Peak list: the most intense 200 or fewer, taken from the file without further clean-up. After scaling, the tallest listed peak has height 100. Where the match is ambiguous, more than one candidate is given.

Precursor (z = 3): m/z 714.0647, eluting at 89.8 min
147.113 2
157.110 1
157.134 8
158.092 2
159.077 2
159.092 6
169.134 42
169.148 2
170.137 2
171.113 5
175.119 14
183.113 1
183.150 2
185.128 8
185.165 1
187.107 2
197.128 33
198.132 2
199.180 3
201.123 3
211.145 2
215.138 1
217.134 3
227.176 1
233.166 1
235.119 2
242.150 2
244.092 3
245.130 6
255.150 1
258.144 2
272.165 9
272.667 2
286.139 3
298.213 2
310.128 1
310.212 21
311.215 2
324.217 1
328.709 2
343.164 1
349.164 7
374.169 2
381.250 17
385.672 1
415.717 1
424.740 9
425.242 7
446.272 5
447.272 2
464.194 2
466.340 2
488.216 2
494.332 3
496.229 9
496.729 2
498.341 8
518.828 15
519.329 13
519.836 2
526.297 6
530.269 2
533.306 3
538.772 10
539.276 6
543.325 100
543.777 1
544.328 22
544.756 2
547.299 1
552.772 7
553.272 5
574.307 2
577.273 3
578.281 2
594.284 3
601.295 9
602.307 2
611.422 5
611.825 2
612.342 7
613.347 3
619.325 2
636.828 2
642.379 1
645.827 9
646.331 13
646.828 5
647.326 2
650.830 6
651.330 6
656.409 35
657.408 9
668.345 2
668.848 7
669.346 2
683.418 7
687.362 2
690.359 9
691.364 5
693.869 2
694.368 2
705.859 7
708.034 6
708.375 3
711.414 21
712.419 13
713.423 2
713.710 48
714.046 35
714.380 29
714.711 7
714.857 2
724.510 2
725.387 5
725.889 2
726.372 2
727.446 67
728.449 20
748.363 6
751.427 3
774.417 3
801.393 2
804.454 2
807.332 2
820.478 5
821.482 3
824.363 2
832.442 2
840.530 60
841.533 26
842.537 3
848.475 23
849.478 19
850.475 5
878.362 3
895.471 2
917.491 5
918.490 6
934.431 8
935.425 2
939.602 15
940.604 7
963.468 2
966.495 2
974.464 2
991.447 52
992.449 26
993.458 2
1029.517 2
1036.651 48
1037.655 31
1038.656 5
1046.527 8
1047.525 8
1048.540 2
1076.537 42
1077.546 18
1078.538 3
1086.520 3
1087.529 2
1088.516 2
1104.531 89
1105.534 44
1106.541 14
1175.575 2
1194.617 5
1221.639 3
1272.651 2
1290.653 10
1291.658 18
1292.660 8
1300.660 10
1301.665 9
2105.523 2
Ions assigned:
157.11: y1-H2O+
157.13: a2+
158.09: y1-NH3+
169.13: PV-CO internal
170.14: PV-CO internal iso1
171.11: GL internal
175.12: y1+
183.15: LP-CO internal
185.13: b2+
197.13: PV internal
198.13: PV internal iso1
211.15: LP internal
215.14: LT internal
244.09: GEG internal
272.17: y5++
272.67: y5++ iso1
298.21: LAL internal
310.21: LPV internal
311.22: LPV internal iso1
328.71: y6++
381.25: PVLA internal
446.27: y4+
447.27: y4+ iso1
494.33: PVLAL internal
496.23: b9++
496.73: b9++ iso1
518.83: y10++
519.33: y10++ iso1
526.30: y5-NH3+
543.33: y5+
544.33: y5+ iso1
552.77: b10++
553.27: b10++ iso1
601.30: b11++
619.33: b5+
650.83: b12++
651.33: b12++ iso1
656.41: y6+
657.41: y6+ iso1
727.45: y7+
728.45: y7+ iso1
748.36: b6+
840.53: y8+
841.53: y8+ iso1
842.54: y8+ iso2
934.43: b8+
939.60: y9+
940.60: y9+ iso1
991.45: b9+
992.45: b9+ iso1
993.46: b9+ iso2
1036.65: y10+
1037.66: y10+ iso1
1038.66: y10+ iso2
1076.54: a10+
1077.55: a10+ iso1
1086.52: b10-H2O+
1087.53: b10-H2O+ iso1
1104.53: b10+
1105.53: b10+ iso1
1106.54: b10+ iso2
1272.65: a12+
1300.66: b12+
1301.67: b12+ iso1
Likeliest peptide: LAYRDEGEGLPVLALPGLTR
P(correct): 99%
Competing matches: none found
PTMs: none
Formula: C96H158N26O29
Monoisotopic mass: 2139.1688 Da
Mass error: +1.6 ppm
Cleavages seen: 13 of 19
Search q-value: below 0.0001
From protein: Hydrolase or acyltransferase (Pden_1652, A1B2K5)
Protein positions: 14-33
Organism: Paracoccus denitrificans

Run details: Sampled organism(s): Paracoccus denitrificans SD1. Sample details: material: cells. Digestion protease: trypsin. Spectra from Orbitrap Exploris 480, fragmentation method HCD.